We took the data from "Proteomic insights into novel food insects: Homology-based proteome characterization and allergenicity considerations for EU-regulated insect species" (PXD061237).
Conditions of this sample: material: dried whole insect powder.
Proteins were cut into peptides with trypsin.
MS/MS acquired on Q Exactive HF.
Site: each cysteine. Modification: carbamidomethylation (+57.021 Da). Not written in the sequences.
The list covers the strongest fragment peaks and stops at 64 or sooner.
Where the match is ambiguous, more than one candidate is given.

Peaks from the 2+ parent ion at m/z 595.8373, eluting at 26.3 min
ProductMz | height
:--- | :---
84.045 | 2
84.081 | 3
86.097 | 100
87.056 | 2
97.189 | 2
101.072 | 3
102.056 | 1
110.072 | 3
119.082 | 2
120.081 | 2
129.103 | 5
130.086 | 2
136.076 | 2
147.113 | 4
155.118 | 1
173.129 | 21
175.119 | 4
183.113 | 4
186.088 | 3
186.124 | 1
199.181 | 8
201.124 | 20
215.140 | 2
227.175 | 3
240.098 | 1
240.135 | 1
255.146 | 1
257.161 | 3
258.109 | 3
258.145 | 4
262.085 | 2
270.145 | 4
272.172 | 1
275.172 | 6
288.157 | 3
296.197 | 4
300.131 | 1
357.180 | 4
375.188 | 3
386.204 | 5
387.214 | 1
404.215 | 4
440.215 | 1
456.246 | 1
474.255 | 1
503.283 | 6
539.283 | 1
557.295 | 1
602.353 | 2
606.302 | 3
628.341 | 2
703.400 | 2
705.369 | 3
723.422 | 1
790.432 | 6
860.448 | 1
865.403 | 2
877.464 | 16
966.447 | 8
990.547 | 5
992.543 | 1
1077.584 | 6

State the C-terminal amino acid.
Lysine, K.

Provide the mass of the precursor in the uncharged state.
1189.660 Da, found by subtracting 1.00728 from the m/z and multiplying the difference by 2.

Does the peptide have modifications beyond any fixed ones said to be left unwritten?
No.

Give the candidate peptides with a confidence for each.
ISISSTVVEQK
Posterior probability: 99%

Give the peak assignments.
147.113 y1+
275.172 y2+
404.215 y3+
503.283 y4+
602.353 y5+
703.400 y6+
790.432 y7+
877.464 y8+
990.547 y9+
1077.584 y10+
201.124 b2+
129.103 y1-H2O+
130.086 y1-NH3+
257.161 y2-H2O+
258.145 y2-NH3+
386.204 y3-H2O+
183.113 b2-H2O+
296.197 b3-H2O+
173.129 a2+
240.098 int EQ-H2O
258.109 int EQ
270.145 int SIS-H2O
288.157 int SIS
357.180 int VEQ
375.188 int SISS
456.246 int VVEQ
84.045 imm(E-H2O)
84.081 imm(K-NH3)
86.097 imm(L/I)
101.072 imm(Q)
102.056 imm(E)

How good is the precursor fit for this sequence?
Using the theoretical m/z of 595.8350, one obtains an error of +3.9 ppm.

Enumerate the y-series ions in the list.
y1, y2, y3, y4, y5, y6, y7, y8, y9 and y10.